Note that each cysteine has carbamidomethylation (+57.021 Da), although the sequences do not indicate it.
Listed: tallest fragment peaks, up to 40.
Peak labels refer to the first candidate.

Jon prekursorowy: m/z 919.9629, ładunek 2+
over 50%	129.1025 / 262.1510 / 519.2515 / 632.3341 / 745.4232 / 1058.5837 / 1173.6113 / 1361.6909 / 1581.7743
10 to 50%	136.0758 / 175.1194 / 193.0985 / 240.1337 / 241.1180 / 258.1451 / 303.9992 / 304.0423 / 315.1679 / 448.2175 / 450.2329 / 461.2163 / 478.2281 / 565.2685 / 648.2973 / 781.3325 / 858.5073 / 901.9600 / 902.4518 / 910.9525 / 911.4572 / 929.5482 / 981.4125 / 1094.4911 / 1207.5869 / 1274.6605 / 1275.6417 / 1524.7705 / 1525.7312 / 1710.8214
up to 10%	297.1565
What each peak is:
  175.1194 y1 +R
  262.1510 y2 +S
  448.2175 y4 +GE
  519.2515 y5 +A
  632.3341 y6 +L
  745.4232 y7 +I
  858.5073 y8 +L
  929.5482 y9 +A
  1058.5837 y10 +E
  1173.6113 y11 +D
  1274.6605 y12 +T
  1361.6909 y13 +S
  1524.7705 y14 +Y
  1581.7743 y15 +G
  1710.8214 y16 +E
  258.1451 b2 +KE
  315.1679 b3 +G
  478.2281 b4 +Y
  565.2685 b5 +S
  781.3325 b7 +TD
  981.4125 b9 +EA
  1094.4911 b10 +L
  1207.5869 b11 +I
  240.1337 b2-H2O
  241.1180 b2-NH3
  297.1565 b3-H2O
  648.2973 b6-H2O
  450.2329 a4
  910.9525 prec-H2O++
  911.4572 prec-NH3++
  136.0758 imm. Y
Proposed sequence: KEGYSTDEALILAGESR, secure
PTMs: none
Chemical formula: C78H127N21O30
Mass error: +3.0 ppm
Matched intensity: 83%
Protein: Acriflavine resistance protein (HCBAA847_0630, A0AAI8QGE3)
Protein positions: 929-945
Observed mass: 1837.911 Da

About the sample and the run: The sample was obtained from Helicobacter cinaedi CCUG 18818 = ATCC BAA-847. Sample conditions: strain: ATCC BAA-847. Protease for the digest: trypsin. The instrument was Q Exactive HF.